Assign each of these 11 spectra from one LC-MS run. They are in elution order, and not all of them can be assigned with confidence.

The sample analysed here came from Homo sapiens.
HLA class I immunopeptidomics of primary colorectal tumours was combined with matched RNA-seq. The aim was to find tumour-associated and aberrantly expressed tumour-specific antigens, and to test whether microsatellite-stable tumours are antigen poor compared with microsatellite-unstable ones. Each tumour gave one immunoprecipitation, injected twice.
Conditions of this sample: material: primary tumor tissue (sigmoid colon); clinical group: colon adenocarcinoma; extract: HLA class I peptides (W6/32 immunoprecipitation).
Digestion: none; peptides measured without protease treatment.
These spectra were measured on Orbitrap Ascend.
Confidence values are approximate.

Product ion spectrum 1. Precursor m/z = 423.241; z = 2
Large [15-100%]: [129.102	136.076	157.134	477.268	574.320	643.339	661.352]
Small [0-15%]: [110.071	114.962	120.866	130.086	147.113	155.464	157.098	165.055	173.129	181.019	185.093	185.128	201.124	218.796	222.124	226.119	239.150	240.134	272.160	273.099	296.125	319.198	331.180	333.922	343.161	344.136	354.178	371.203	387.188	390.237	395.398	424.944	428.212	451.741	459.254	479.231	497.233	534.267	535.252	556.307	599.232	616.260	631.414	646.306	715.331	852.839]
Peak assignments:
mz,ion
147.11,y1
319.20,y3
390.24,y4
477.27,y5
574.32,y6
661.35,y7
331.18,y7^2+
185.13,b2
272.16,b3
129.10,y1-H2O
130.09,y1-NH3
201.12,y2-NH3
459.25,y5-H2O
556.31,y6-H2O
643.34,y7-H2O
157.13,a2
157.10,SP-CO internal
185.09,SP internal
343.16,SPSA internal
428.21,PSATA internal
Peptide matches: {"ALSPSATAK": "98%"}
Formula: C36H64N10O13
Bond coverage: 6 of 8
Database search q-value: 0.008

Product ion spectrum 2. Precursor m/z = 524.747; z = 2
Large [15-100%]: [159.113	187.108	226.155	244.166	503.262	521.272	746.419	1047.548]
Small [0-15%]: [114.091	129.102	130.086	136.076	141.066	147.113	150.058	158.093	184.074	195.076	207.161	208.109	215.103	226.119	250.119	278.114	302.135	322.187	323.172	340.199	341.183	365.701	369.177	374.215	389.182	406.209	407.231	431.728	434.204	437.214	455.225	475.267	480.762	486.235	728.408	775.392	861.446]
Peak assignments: no assignments
Peptide matches: no peptide assigned
Seems to contain ions of: SVDPKNYPK, charge 2, m/z 524.28; its peaks: y1 147.11, b2 187.11, y2 244.17, b3 302.14, y3 407.23, y4 521.27, y6 746.42, y7 861.45

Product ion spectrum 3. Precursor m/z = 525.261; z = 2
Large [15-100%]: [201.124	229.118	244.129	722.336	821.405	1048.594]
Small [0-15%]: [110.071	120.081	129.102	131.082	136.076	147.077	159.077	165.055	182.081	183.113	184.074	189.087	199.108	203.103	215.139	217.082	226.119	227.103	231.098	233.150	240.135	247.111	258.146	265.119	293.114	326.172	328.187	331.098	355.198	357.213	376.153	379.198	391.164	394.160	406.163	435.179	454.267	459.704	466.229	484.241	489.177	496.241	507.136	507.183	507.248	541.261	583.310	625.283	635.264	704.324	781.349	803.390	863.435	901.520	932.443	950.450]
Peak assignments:
mz,ion
182.08,y1
496.24,y4
625.28,y5
722.34,y6
821.41,y7
950.45,y8
229.12,b2
328.19,b3
704.32,y6-H2O
803.39,y7-H2O
932.44,y8-H2O
201.12,a2
199.11,PE-CO internal
227.10,PE internal
240.14,EK-H2O internal
258.15,EK internal
326.17,EVP internal
355.20,PEK internal
454.27,VPEK internal
484.24,PEKE internal
541.26,PEKEG internal
136.08,immonium Y
Peptide matches: {"VEVPEKEGY": "99%"}
Formula: C47H72N10O17
Bond coverage: 6 of 8
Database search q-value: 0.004

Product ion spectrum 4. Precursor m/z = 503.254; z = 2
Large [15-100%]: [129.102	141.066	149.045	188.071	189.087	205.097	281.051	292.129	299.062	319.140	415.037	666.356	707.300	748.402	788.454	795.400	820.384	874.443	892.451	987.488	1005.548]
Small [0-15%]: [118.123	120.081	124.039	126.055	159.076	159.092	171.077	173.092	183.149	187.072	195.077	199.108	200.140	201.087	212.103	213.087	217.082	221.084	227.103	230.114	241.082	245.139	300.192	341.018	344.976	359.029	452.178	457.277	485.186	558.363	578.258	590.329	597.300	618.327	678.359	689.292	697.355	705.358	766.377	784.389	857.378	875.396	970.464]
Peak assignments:
mz,ion
205.10,y1
292.13,y2
590.33,y5
748.40,y7
241.08,b2-NH3
597.30,b6-H2O
697.36,b7-NH3
784.39,b8-NH3
230.11,a2
159.09,immonium W
Peptide matches: {"QEGTAKVSW": "90%"}
Formula: C44H68N12O15
Bond coverage: 4 of 8
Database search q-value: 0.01

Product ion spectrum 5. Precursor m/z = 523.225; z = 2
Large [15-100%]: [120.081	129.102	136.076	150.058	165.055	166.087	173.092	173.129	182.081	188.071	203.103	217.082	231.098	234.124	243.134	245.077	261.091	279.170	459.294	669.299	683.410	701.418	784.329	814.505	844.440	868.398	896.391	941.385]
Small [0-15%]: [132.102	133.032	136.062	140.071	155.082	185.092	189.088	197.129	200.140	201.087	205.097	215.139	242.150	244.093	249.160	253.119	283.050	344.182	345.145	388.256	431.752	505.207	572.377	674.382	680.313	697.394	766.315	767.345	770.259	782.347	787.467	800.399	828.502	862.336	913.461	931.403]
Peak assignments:
mz,ion
150.06,y1
669.30,y5
784.33,y6
931.40,y7
680.31,b5
767.35,b6
896.39,b7
261.09,y2-H2O
766.32,y6-H2O
234.12,a2
868.40,a7
120.08,immonium F
Peptide matches: {"NFDRFSEM": "98%"}
Formula: C45H64N12O15S
Bond coverage: 6 of 7
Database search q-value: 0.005
Probably mixed in: TEIELAKQI, charge 2, m/z 522.80; its peaks: y1 132.10, b2 231.10, b3 344.18, y3 388.26, y4 459.29, y5 572.38, y6 701.42, y7 814.51

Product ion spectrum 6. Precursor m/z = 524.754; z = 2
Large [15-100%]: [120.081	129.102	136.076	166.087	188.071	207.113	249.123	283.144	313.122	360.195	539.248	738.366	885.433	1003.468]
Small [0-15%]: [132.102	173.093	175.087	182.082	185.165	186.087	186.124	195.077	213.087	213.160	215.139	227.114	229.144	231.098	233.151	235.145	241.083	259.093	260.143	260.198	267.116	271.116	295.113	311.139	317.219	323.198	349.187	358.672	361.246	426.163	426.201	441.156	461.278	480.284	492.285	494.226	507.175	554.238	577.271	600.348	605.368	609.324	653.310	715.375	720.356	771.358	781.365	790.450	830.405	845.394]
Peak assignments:
mz,ion
132.10,y1
260.20,y2
317.22,y3
480.28,y4
609.32,y5
738.37,y6
885.43,y7
311.14,b2
720.36,y6-H2O
283.14,a2
349.19,YGK internal
120.08,immonium F
136.08,immonium Y
Peptide matches: {"YFEEYGKI": "99%"}
Formula: C51H69N9O15
Bond coverage: 7 of 7
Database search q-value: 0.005
Probably mixed in: EEANLMKTL, charge 2, m/z 524.77; its peaks: y2 233.15, b2 259.09, y3 361.25, y4 492.29, y5 605.37, y7 790.45

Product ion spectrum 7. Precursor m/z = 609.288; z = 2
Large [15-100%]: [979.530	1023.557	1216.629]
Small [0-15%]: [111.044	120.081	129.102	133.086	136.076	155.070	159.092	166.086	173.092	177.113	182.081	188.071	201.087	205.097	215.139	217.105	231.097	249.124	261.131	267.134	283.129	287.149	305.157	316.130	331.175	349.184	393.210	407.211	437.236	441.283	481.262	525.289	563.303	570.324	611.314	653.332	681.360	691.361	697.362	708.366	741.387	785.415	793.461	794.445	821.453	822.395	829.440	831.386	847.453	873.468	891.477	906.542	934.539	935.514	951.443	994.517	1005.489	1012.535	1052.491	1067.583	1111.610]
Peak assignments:
mz,ion
166.09,y1
267.13,y2
407.21,b3
563.30,b5
691.36,b6
822.40,b7
951.44,b8
1052.49,b9
249.12,y2-H2O
120.08,immonium F
Peptide matches: {"KFMGVQMETF": "90%"}
Formula: C55H84N12O15S2
Bond coverage: 6 of 9
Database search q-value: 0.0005

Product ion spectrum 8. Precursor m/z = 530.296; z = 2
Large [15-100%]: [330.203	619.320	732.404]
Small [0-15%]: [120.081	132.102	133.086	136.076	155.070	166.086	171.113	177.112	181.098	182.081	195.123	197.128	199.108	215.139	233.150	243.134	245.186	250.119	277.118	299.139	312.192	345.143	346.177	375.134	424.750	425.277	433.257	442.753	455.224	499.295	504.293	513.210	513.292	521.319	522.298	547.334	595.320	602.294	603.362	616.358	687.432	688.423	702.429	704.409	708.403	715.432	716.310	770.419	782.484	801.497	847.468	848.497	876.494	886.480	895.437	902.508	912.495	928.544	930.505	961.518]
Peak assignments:
mz,ion
166.09,y1
603.36,y5
702.43,y6
801.50,y7
595.32,b5-H2O
708.40,b6-H2O
876.49,b8-H2O
120.08,immonium F
Peptide matches: {"EEVVRLPAF": "90%"}
Formula: C49H78N12O14
Bond coverage: 4 of 8
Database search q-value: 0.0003

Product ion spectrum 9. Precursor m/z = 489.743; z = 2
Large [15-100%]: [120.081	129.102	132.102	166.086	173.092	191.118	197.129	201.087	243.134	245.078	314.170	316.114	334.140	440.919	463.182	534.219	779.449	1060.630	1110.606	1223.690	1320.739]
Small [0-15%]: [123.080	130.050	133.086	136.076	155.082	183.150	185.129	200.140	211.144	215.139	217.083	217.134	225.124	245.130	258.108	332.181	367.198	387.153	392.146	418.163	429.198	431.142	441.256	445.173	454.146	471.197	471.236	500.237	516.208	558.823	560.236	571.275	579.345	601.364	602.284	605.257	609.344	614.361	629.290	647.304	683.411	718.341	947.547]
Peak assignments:
mz,ion
132.10,y1
332.18,y3
243.13,b2
314.17,b3
500.24,b5
647.30,b6
718.34,b7
225.12,b2-H2O
367.20,b4-H2O
629.29,b6-H2O
215.14,a2
334.14,ADF internal
387.15,EAAD internal
463.18,DFAE internal
120.08,immonium F
Peptide matches: {"LEAADFAEL": "95%"}
Formula: C44H67N9O16
Bond coverage: 6 of 8
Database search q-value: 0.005
Probably mixed in: AEGLAKLMF, charge 2, m/z 490.27; its peaks: y1 166.09, b2 201.09, b3 258.11, y5 609.34, b7 683.41, y7 779.45

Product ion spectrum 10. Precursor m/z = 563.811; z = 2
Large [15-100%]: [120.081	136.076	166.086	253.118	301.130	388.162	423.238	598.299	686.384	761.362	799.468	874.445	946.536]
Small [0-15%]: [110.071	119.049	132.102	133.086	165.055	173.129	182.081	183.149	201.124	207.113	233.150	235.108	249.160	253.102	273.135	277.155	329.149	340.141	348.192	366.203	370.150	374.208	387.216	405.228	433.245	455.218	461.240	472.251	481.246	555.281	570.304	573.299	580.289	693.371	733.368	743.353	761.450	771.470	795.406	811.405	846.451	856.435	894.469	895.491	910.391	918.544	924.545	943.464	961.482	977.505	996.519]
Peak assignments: no assignments
Peptide matches: no confident match
Seems to contain ions of: HYSPIYLSF, charge 2, m/z 563.78; its peaks: y1 166.09, y2 253.12, b2 301.13, y3 366.20, b3 388.16, b5 598.30, b6 761.36, b7 874.45, b8 961.48

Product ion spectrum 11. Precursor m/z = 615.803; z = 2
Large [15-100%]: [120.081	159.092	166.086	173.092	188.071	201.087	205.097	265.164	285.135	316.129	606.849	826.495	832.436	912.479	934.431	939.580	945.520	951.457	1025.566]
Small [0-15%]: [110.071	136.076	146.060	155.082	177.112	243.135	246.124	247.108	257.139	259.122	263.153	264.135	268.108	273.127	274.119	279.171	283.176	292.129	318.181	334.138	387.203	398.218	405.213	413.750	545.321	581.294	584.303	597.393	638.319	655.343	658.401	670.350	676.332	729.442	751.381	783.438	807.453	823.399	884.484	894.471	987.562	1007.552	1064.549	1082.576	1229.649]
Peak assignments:
mz,ion
205.10,y1
334.14,y2
201.09,b2
584.30,b6
655.34,b7
316.13,y2-H2O
638.32,b7-NH3
173.09,a2
159.09,immonium W
Peptide matches: {"AEVGLNALEEW": "90%"}
Formula: C55H83N13O19
Bond coverage: 5 of 10
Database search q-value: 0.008
Probably mixed in: QYLPAIRALW, charge 2, m/z 615.85; its peaks: b2 292.13, y2 318.18, b3 405.21, y4 545.32, y5 658.40, y6 729.44, y7 826.50, y8 939.58